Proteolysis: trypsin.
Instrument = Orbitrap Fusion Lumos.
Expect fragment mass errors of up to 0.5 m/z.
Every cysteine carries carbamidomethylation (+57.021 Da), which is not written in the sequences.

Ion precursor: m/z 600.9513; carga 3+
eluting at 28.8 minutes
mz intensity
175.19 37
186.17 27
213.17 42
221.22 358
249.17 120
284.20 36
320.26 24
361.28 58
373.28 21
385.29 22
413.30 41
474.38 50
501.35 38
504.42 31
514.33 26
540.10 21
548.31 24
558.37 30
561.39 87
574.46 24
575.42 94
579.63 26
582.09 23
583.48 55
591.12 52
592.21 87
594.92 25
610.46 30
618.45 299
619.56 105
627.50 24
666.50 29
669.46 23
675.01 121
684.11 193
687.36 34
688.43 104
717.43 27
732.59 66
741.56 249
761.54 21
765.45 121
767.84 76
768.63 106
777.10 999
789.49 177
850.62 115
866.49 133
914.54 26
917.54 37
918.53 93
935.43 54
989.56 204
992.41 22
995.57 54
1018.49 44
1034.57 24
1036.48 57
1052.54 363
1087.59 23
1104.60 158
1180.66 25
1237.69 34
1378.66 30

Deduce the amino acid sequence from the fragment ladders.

At charge 3+, a precursor m/z of 600.9513 gives a neutral mass of 1799.832 Da.

Stepping through the y ions from the C-terminus, beginning from water plus a proton (19.018):
y1 175.19: +156.17 = R
y 361.28: +186.09 = a gap (could be W, or A + D, or E + G, or S + V, in either order)
y 474.38: +113.10 = L/I
y 561.39: +87.01 = S
y 618.45: +57.06 = G
y 765.45: +147.00 = F
y 866.49: +101.04 = T
y 995.57: +129.08 = E
y 1052.54: +56.97 = G
y 1180.66: +128.12 = K/Q
y 1237.69: +57.03 = G
What is left from the last y ion to MH+: 563.15 = residues left unassigned

With a proton (1.007) as the starting point, the b ladder from the N-terminus reads:
b2 249.17: +248.16 = a gap (could be F + T, or M(+15.99) + T, in either order)
b3 320.26: +71.09 = A
b 935.43: +615.17 = residues left unassigned
b 1036.48: +101.05 = T

Joining the ladders at b 320.26 and y 1237.69: 243.90 = a gap (could be D + E, or F + P, or L/I + M, or M(+15.99) + P, in either order)

Reading, N- to C-terminus: <gap 248.16>A<gap 243.90>G(K/Q)GETFGSL<gap 186.09>R (unresolved stretches are given as masses). Read L as L or I.

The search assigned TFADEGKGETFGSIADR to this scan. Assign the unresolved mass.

248.16: TF, 248.116 by calculation
243.90: DE, 244.070 by calculation
186.09: AD, 186.064 by calculation
Peptide mass: 1799.833 Da (calculated).

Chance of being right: 99%
Peak labels: 175.19: y1, 221.22: a2, 249.17: b2, 320.26: b3, 361.28: y3, 474.38: y4, 561.39: y5, 592.21: b11(2+), 618.45: y6, 675.01: y13-18(2+), 684.11: y13(2+), 741.56: y14(2+), 765.45: y7, 777.10: y15(2+), 850.62: y16(2+), 866.49: y8, 917.54: b9-18, 935.43: b9, 995.57: y9, 1018.49: b10-18, 1034.57: y10-18, 1036.48: b10, 1052.54: y10, 1180.66: y11, 1237.69: y12